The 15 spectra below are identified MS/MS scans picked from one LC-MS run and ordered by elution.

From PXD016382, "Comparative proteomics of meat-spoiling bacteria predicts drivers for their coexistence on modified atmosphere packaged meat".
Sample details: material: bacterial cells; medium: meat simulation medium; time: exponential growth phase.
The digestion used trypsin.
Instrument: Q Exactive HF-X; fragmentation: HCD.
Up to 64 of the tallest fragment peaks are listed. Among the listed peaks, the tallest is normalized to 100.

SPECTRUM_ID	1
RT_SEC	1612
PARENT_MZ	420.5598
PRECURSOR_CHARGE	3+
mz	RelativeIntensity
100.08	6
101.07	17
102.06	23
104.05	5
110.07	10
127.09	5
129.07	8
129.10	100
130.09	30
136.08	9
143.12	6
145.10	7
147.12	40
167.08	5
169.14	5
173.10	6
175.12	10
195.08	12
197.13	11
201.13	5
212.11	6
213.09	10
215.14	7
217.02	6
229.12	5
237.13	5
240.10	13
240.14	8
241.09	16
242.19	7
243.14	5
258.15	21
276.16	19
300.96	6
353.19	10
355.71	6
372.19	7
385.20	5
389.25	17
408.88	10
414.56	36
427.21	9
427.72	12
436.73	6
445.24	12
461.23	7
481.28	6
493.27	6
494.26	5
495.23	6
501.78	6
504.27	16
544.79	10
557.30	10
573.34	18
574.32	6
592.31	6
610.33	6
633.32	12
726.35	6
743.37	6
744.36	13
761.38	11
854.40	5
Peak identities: a1 (101.07) | imm(E) (102.06) | y1-18 (129.10) | y1-17 (130.09) | y1 (147.12) | int(DI-28) (201.13) | int(EL-28) (215.14) | int(DI) (229.12) | b2-18 (240.10) | b2-17 (241.09) | int(LK) (242.19) | int(EL) (243.14) | y2-18 (258.15) | y2 (276.16) | b3-18 (353.19) | y6-18^2+ (372.19) | y3 (389.25) | p-18^3+ (414.56) | b7-18^2+ (427.21) | y7-17^2+ (436.73) | y7^2+ (445.24) | b4-18 (481.28) | y8-17^2+ (493.27) | y8^2+ (501.78) | y4 (504.27) | y9-18^2+ (557.30) | b5-17 (610.33) | y5 (633.32) | y6-18 (743.37) | y6-17 (744.36) | y6 (761.38) | b7-17 (854.40)
Call: QELKQEDIEK - secure
Mods: none
Matched intensity: 67%
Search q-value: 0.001
Taxon: Brochothrix thermosphacta

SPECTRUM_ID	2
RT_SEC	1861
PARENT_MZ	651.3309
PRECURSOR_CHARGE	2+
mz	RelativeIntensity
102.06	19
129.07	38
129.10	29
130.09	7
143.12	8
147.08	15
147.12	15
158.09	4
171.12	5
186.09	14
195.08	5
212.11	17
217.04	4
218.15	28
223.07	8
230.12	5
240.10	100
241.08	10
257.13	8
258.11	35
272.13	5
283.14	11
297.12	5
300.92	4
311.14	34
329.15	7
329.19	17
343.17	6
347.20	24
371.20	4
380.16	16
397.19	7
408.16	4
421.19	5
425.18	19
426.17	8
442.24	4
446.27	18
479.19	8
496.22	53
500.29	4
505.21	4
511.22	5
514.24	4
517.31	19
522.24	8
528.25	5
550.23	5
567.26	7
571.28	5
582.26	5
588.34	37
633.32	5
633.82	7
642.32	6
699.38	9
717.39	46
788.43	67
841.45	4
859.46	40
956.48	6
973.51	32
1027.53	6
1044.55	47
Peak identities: a1 (102.06) | y1-18 (129.10) | y1-17 (130.09) | int(AV-28) (143.12) | y1 (147.12) | int(AN-28) (158.09) | int(AV) (171.12) | int(AN) (186.09) | y2 (218.15) | a2 (230.12) | b2-18 (240.10) | b2-17 (241.08) | int(ANA) (257.13) | b2 (258.11) | int(AAE) (272.13) | b3-18 (311.14) | b3 (329.15) | y3-18 (329.19) | int(AAEA) (343.17) | y3 (347.20) | int(EAAV) (371.20) | b4-18 (425.18) | b4-17 (426.17) | y4 (446.27) | b5-18 (496.22) | b5 (514.24) | y5 (517.31) | b6-18 (567.26) | y6 (588.34) | y7-18 (699.38) | y7 (717.39) | y8 (788.43) | y9-18 (841.45) | y9 (859.46) | y10-17 (956.48) | y10 (973.51) | y11 (1044.55)
Call: EQANAAEAAVEAK - secure
Mods: none
Matched intensity: 78%
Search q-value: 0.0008
Taxon: Brochothrix thermosphacta

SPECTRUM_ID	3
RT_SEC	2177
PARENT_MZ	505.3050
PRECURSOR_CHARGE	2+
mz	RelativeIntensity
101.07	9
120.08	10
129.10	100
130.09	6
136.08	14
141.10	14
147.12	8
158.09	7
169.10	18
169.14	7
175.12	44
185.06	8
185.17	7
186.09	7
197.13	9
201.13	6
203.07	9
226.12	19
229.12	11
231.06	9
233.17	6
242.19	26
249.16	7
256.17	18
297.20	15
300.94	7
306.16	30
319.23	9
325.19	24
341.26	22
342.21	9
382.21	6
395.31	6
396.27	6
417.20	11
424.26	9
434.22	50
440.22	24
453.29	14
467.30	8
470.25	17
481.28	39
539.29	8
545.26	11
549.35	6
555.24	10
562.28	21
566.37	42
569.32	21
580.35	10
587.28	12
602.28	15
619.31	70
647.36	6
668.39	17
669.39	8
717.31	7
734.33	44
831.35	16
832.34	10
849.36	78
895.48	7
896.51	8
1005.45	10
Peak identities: y1-17 (158.09) | y1 (175.12) | a2 (201.13) | b2 (229.12) | b3 (342.21) | y4 (470.25) | y5 (569.32) | y6 (668.39) | y8 (896.51)
Call: IDIVVGTHR - probable
Mods: none
Matched intensity: 12%
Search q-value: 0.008

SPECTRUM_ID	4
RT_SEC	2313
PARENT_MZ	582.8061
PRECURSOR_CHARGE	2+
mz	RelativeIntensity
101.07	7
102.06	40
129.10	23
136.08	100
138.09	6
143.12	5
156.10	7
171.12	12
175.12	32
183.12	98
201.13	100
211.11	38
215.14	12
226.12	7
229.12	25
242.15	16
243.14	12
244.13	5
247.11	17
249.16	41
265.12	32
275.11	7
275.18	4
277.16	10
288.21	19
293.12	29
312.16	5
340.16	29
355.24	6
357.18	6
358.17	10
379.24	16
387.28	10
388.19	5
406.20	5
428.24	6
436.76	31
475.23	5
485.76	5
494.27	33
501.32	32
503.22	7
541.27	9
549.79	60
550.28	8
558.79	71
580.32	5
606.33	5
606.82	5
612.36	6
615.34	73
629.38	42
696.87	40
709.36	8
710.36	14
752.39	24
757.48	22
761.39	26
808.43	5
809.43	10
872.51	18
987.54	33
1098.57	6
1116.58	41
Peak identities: imm(Q) (101.07) | imm(E) (102.06) | y1-18 (129.10) | a2 (201.13) | b2-18 (211.11) | b2 (229.12) | y3 (275.18) | b3-17 (340.16) | b3 (357.18) | y6 (580.32) | y7 (709.36) | y8 (808.43)
Call: LDQVEFGTAGK - probable
Mods: none
Matched intensity: 20%
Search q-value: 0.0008
Taxon: Brochothrix thermosphacta
Further peaks fit a co-eluting peptide: VAALVGYTNAGK (2+, m/z 582.34): b2 (171.12) | b3 (242.15) | b4 (355.24) | y7 (710.36) | y8 (809.43)

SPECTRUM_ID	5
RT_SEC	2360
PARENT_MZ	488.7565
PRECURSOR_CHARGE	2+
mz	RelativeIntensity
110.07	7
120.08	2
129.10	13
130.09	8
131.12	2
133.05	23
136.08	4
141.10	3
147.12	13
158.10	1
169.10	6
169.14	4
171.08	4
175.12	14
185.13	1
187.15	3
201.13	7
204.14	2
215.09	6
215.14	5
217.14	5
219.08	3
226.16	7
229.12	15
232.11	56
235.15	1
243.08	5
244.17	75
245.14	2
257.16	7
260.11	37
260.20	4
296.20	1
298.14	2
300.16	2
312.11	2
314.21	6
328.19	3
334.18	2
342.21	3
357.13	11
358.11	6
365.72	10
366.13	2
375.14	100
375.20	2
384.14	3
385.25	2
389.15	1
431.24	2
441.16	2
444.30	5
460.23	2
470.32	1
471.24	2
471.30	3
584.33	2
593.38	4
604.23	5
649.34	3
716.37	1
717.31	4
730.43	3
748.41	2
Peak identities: imm(H) (110.07) | y1-18 (129.10) | y1-17 (130.09) | imm(Y) (136.08) | y1 (147.12) | a2 (219.08) | y2 (260.20) | y6^2+ (365.72) | b3-18 (366.13) | b3 (384.14) | y7^2+ (431.24) | b4 (441.16) | y5 (593.38) | b5 (604.23) | b6 (717.31) | y6 (730.43)
Call: DMHGYLLK - probable
Mods: none
Matched intensity: 16%
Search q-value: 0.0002

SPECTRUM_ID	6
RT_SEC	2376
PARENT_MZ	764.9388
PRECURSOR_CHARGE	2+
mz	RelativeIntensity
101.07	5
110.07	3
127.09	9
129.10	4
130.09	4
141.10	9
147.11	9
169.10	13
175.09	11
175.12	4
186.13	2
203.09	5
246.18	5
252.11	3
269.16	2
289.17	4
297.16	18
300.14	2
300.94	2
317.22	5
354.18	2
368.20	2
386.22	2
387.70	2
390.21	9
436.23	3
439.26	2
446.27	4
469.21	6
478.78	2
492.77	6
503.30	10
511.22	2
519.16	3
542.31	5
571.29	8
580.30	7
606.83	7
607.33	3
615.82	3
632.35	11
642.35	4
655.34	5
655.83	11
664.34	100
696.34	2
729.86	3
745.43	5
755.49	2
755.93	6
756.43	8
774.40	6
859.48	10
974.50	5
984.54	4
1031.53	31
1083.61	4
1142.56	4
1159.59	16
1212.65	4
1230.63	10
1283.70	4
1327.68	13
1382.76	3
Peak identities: a1 (101.07) | y1-18 (129.10) | y1-17 (130.09) | y1 (147.11) | y2 (246.18) | y3 (317.22) | b3 (386.22) | b6^2+ (387.70) | b7^2+ (436.23) | y4 (446.27) | b8^2+ (492.77) | b9^2+ (542.31) | b10^2+ (606.83) | b11^2+ (642.35) | p-18^2+ (755.93) | p-17^2+ (756.43) | b6 (774.40) | b8 (984.54) | b9 (1083.61) | b10 (1212.65) | b11 (1283.70) | b12 (1382.76)
Call: QTRPYQPLVEAVK - secure
Mods: none
Matched intensity: 22%
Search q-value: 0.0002
Taxon: Brochothrix thermosphacta
Further peaks fit a co-eluting peptide: AMPAQGDNLELTNR (2+, m/z 765.38): y1 (175.12) | b2 (203.09) | y2 (289.17) | b3 (300.14) | y3 (390.21) | y4 (503.30) | y5 (632.35) | y6 (745.43) | y7 (859.48) | y8 (974.50) | y9 (1031.53) | y10 (1159.59) | y11 (1230.63) | y12 (1327.68)

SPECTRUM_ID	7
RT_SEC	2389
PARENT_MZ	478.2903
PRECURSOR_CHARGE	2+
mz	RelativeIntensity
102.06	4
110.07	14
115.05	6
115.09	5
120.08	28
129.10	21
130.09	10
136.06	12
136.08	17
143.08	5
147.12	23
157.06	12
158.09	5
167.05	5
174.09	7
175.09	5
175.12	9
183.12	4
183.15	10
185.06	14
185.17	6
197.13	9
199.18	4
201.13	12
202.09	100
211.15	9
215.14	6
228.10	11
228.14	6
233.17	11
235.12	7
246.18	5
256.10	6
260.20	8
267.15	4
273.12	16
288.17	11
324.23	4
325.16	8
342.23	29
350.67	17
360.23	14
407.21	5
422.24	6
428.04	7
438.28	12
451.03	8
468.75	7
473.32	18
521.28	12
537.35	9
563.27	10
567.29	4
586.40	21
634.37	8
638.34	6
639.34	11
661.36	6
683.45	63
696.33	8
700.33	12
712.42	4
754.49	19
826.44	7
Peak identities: y1-18 (129.10) | y1-17 (130.09) | y1 (147.12) | a2 (174.09) | int(PL-28) (183.15) | b2-17 (185.06) | b2 (202.09) | int(PL) (211.15) | int(LN) (228.14) | y2 (246.18) | b3-17 (256.10) | b3 (273.12) | int(PLL) (324.23) | y6^2+ (342.23) | y3 (360.23) | int(PLLN) (438.28) | y4 (473.32) | int(PLLNV) (537.35) | y5 (586.40) | y6 (683.45) | y7 (754.49)
Call: SNAPLLNVK - secure
Mods: none
Matched intensity: 53%
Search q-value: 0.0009
Taxon: Brochothrix thermosphacta

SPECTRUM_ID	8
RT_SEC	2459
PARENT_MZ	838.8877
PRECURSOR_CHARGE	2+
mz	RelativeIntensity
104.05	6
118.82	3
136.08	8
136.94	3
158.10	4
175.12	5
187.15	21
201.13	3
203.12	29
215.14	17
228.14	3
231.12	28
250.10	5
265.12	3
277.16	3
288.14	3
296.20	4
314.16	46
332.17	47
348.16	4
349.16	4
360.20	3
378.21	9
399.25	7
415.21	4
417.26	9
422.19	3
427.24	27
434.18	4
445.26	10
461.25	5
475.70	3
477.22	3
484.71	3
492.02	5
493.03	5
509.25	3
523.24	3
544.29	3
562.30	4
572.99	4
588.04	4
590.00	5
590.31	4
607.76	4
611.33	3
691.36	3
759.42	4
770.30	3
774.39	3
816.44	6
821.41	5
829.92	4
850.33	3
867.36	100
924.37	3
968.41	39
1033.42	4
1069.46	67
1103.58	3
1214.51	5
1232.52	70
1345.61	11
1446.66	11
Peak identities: imm(M) (104.05) | imm(Y) (136.08) | y1 (175.12) | int(TI-28) (187.15) | int(VT) (201.13) | a2 (203.12) | int(TI) (215.14) | b2 (231.12) | int(YT) (265.12) | int(IY) (277.16) | b3-18 (314.16) | b3 (332.17) | int(TIY-18) (360.20) | int(TIY) (378.21) | a4 (417.26) | y3 (422.19) | b4-18 (427.24) | y7^2+ (434.18) | b4 (445.26) | y8-18^2+ (475.70) | y8^2+ (484.71) | y4 (523.24) | b5-18 (590.31) | y10-18^2+ (607.76) | b6-18 (691.36) | y6 (770.30) | y7-17 (850.33) | y7 (867.36) | y8 (968.41) | y9 (1069.46) | y10-18 (1214.51) | y10 (1232.52) | y11 (1345.61) | y12 (1446.66)
Call: MVTIYTTPSC[Carbamidomethyl]TSC[Carbamidomethyl]R - secure
Mods: carbamidomethylation on C10 and carbamidomethylation on C13
Matched intensity: 84%
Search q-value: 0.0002
Taxon: Brochothrix thermosphacta

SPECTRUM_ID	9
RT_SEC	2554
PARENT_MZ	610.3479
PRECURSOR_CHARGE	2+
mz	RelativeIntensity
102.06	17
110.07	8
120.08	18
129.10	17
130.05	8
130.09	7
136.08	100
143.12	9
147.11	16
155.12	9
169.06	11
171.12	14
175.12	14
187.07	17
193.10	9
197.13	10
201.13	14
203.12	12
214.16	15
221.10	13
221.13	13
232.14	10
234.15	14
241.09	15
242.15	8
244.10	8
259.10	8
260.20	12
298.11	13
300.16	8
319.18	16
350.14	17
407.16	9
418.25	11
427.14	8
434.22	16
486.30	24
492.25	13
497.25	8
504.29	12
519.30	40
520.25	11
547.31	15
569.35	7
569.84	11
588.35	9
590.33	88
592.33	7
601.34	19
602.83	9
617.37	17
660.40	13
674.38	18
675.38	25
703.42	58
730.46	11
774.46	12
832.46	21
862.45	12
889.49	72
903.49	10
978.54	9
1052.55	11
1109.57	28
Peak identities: y1-18 (129.10) | y1-17 (130.09) | y1 (147.11) | a2 (214.16) | y2 (234.15) | b2 (242.15) | y5 (504.29) | p-18^2+ (601.34) | y6 (617.37) | y7 (730.46) | y9 (978.54)
Call: QLTM[Oxidation]IINGVSK - probable
Mods: oxidation on M4
Matched intensity: 13%
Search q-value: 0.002
Taxon: Brochothrix thermosphacta

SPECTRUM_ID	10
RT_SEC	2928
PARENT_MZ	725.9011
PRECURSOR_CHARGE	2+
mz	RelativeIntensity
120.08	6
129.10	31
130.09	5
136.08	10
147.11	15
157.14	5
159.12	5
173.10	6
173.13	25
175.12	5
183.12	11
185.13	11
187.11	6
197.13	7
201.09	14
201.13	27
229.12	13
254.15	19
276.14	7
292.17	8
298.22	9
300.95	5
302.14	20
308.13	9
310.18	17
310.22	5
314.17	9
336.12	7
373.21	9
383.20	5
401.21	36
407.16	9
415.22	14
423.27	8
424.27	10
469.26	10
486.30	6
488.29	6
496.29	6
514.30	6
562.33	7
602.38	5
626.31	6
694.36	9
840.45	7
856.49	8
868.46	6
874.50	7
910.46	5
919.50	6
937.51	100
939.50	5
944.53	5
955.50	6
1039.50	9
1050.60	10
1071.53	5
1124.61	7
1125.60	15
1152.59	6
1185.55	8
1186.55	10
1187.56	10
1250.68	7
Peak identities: imm(F) (120.08) | y1-18 (129.10) | y1-17 (130.09) | y1 (147.11) | int(TA) (173.10) | a2 (173.13) | b2-18 (183.12) | int(AE) (201.09) | b2 (201.13) | b3-18 (254.15) | int(TAE) (302.14) | int(AEI) (314.17) | a4 (373.21) | b4-18 (383.20) | b4 (401.21) | int(TAEI) (415.22) | y9^2+ (469.26) | a5 (486.30) | b5-18 (496.29) | b5 (514.30) | y8 (840.45) | y9-18 (919.50) | y9 (937.51) | y10 (1050.60) | y12 (1250.68)
Call: VTAEIPSSFTGTIK - probable
Mods: none
Matched intensity: 57%
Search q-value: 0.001

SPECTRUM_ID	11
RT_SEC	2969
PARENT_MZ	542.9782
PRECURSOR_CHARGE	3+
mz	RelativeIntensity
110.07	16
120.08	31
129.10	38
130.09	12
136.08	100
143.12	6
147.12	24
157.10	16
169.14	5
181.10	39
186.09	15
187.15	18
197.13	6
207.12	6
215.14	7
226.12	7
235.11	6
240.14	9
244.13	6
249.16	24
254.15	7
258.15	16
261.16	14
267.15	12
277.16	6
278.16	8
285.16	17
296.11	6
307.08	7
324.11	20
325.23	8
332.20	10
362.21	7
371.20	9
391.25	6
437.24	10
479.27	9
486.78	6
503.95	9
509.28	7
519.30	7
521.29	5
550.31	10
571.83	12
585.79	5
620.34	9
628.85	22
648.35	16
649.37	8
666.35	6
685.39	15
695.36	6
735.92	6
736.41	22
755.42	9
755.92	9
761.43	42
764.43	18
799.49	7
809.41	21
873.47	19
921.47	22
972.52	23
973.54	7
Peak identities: imm(H) (110.07) | imm(F) (120.08) | a2 (129.10) | y1-17 (130.09) | y1 (147.12) | b2 (157.10) | int(AN) (186.09) | int(TL-28) (187.15) | int(TL-18) (197.13) | int(TL) (215.14) | y4^2+ (240.14) | y2-17 (244.13) | b3 (258.15) | y2 (261.16) | int(LNG) (285.16) | y3 (332.20) | y8^2+ (437.24) | y4 (479.27) | y9^2+ (486.78) | y5 (550.31) | y11^2+ (571.83) | y12-17^2+ (620.34) | y12^2+ (628.85) | y13^2+ (685.39) | y14^2+ (735.92) | y7 (736.41) | y15-18^2+ (755.42) | y15-17^2+ (755.92) | y15^2+ (764.43) | y8 (873.47)
Call: VGTLNGIVHSVAFANK - secure
Mods: none
Matched intensity: 47%
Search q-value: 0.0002
Taxon: Brochothrix thermosphacta

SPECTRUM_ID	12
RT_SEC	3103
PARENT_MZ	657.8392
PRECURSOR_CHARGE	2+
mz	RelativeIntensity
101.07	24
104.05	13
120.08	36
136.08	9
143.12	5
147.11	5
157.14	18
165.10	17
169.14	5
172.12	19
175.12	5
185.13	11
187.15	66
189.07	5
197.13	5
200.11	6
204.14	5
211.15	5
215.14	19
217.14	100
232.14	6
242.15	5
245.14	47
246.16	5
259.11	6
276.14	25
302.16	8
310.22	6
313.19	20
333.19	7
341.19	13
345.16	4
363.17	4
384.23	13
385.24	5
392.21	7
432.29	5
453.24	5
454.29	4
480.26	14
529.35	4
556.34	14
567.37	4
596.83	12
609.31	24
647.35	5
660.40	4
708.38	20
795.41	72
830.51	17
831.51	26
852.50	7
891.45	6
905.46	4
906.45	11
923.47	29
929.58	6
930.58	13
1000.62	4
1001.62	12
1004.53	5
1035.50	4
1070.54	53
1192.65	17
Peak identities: imm(Q) (101.07) | imm(M) (104.05) | imm(F) (120.08) | y1 (175.12) | a2 (217.14) | y2 (232.14) | b2 (245.14) | int(FQ) (276.14) | y3 (333.19) | int(FQS-18) (345.16) | int(FQS) (363.17) | b3 (392.21) | y8-18^2+ (453.24) | y4 (480.26) | y5 (609.31) | y6 (708.38) | y7 (795.41) | y8-18 (905.46) | y8-17 (906.45) | y8 (923.47) | y9 (1070.54)
Call: MIFQSVEFTGR - secure
Mods: none
Matched intensity: 53%
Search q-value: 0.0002
Taxon: Brochothrix thermosphacta
Further peaks fit a co-eluting peptide: ALQAVGLEVTAIK (2+, m/z 656.90): y1 (147.11) | b2 (185.13) | b3 (313.19) | b4 (384.23) | y4 (432.29) | y6 (660.40) | y8 (830.51) | y9 (929.58) | y10 (1000.62)

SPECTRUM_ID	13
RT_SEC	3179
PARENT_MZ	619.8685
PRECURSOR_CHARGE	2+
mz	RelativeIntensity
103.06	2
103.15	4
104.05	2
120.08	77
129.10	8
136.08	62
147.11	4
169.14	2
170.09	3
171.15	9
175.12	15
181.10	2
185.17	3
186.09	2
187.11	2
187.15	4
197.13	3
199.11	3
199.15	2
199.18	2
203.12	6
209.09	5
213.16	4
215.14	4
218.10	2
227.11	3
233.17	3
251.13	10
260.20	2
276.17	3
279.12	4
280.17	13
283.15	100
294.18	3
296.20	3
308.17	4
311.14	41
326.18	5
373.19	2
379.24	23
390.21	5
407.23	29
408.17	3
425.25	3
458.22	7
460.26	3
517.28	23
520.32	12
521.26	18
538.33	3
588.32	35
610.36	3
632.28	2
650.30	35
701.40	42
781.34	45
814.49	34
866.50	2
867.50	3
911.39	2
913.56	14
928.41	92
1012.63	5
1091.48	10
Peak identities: y1 (175.12) | int(AGG) (186.09) | a2 (199.11) | b2-18 (209.09) | b2 (227.11) | int(PVV) (296.20) | b3-18 (308.17) | b3 (326.18) | b4-18 (407.23) | b4 (425.25) | y4 (460.26) | y5 (517.28) | b5-18 (520.32) | b5 (538.33) | y6 (588.32) | y7 (701.40) | y8 (814.49) | y9 (913.56) | y10 (1012.63)
Call: EPVVLLAGGLDR - secure
Mods: none
Matched intensity: 28%
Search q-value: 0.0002
Taxon: Brochothrix thermosphacta
Further peaks fit a co-eluting peptide: FYFMEMNTR (2+, m/z 619.78): y2 (276.17) | b2 (311.14) | y3 (390.21) | b3 (458.22) | y4 (521.26) | y5 (650.30) | y6 (781.34) | y7 (928.41) | y8 (1091.48)

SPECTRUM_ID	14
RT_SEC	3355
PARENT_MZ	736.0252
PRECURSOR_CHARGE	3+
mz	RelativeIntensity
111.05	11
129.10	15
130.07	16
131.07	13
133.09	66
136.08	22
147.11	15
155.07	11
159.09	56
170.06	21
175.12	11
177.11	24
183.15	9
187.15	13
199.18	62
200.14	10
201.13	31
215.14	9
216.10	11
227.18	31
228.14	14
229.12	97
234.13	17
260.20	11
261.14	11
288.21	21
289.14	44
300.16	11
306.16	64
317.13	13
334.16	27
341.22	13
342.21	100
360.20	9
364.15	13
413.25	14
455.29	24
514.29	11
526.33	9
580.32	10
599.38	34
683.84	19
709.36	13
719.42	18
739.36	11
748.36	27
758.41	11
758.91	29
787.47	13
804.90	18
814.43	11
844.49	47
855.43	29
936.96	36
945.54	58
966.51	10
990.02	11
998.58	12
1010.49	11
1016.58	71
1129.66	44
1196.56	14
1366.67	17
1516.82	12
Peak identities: imm(Y) (136.08) | imm(W) (159.09) | y1 (175.12) | y2 (288.21) | int(IEG) (300.16) | a2 (306.16) | b2 (334.16) | int(IEGL) (413.25) | y11^2+ (683.84) | y5 (709.36) | y12-18^2+ (739.36) | y12^2+ (748.36) | y13^2+ (804.90) | y14^2+ (855.43) | y15^2+ (936.96) | y7 (966.51) | y16^2+ (1010.49) | y9 (1196.56) | y11 (1366.67)
Call: WFYTIEGLDDEKEYELR - secure
Mods: none
Matched intensity: 28%
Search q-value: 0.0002

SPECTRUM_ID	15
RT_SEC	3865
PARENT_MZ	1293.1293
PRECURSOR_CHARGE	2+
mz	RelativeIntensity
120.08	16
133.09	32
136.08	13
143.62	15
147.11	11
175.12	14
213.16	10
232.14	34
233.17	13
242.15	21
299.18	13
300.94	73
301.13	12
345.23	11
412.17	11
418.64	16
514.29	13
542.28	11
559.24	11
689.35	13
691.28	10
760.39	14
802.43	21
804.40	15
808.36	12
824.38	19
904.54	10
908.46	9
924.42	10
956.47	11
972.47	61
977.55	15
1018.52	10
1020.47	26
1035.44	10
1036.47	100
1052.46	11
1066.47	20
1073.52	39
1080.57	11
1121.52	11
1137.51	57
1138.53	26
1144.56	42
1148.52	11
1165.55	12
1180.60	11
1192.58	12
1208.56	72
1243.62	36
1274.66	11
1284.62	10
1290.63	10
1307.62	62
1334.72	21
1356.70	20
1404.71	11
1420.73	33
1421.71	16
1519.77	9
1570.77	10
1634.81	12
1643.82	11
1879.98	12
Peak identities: imm(F) (120.08) | y1 (175.12) | int(VI) (213.16) | y2 (232.14) | b2 (242.15) | b3 (299.18) | int(GGW) (301.13) | y3 (345.23) | b5 (542.28) | b6 (689.35) | y14^2+ (760.39) | y7 (824.38) | y9-64 (972.47) | y9 (1036.47) | b9 (1066.47) | y10 (1137.51) | y11-64 (1144.56) | b10-17 (1148.52) | b10 (1165.55) | y11 (1208.56) | y12-64 (1243.62) | p-17^2+ (1284.62) | y12 (1307.62) | y13-64 (1356.70) | y13 (1420.73) | y14 (1519.77) | y15 (1634.81)
Call: IQGGWFDFDVIVATPDM[Oxidation]M[Oxidation]GQIGR - secure
Mods: oxidation on M17 and oxidation on M18
Matched intensity: 56%
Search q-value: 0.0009
Taxon: Brochothrix thermosphacta